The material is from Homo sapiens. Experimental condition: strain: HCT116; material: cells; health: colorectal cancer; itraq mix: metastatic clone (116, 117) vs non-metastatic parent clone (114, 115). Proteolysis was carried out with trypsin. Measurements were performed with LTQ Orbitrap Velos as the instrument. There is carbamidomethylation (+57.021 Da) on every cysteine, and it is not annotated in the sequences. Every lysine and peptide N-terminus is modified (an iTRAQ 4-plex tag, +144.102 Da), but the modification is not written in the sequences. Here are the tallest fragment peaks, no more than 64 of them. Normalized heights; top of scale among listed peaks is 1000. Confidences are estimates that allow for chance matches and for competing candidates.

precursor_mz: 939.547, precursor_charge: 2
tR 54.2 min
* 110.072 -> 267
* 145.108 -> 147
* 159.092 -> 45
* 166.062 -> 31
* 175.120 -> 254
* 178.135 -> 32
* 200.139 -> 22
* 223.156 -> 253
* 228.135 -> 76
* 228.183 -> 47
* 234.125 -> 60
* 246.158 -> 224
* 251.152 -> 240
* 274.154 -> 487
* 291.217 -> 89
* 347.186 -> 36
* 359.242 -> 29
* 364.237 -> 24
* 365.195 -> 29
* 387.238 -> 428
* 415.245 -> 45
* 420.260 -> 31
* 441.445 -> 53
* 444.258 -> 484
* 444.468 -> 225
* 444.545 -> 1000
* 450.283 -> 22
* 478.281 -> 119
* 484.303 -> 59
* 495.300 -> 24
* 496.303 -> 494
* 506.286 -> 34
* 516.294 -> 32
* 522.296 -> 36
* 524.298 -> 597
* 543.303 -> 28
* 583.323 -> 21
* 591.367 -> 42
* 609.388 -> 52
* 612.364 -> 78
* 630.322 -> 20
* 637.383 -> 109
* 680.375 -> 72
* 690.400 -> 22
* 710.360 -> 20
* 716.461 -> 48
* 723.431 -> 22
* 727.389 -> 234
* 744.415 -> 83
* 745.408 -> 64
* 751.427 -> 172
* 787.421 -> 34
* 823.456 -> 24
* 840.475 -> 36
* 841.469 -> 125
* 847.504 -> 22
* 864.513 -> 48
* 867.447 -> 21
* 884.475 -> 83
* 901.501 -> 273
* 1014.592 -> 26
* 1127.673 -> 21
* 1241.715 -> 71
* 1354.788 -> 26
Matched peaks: 175.120 = y(1)+; 690.400 = y(4)+; 901.501 = y(6)+; 1014.592 = y(7)+; 1127.673 = y(8)+; 1241.715 = y(9)+; 1354.788 = y(10)+; 274.154 = b(1)+; 387.238 = b(2)+; 524.298 = b(3)+; 637.383 = b(4)+; 751.427 = b(5)+; 864.513 = b(6)+; 787.421 = y(5)-NH3+; 884.475 = y(6)-NH3+; 506.286 = b(3)-H2O+; 246.158 = a(1)+; 359.242 = a(2)+; 496.303 = a(3)+; 609.388 = a(4)+; 723.431 = a(5)+; 200.139 = int IN-CO; 223.156 = int LH-CO; 228.135 = int IN; 251.152 = int LH; 364.237 = int LHI; 365.195 = int HIN; 478.281 = int LHIN; 484.303 = int PNK; 516.294 = int KQD; 612.364 = int PNKQ; 727.389 = int PNKQD; 110.072 = Imm-H; 145.108 = whole tag
Candidate sequences:
- ELHINLIPNKQDR [99%]
Formula: C77[13C]6H140N24[15N]2O23; Explained intensity: 64%; Bonds covered: 9 of 12; Precursor neutral mass: 1877.079 Da; Residues whose order the peaks leave open: P8-N9, K10-D12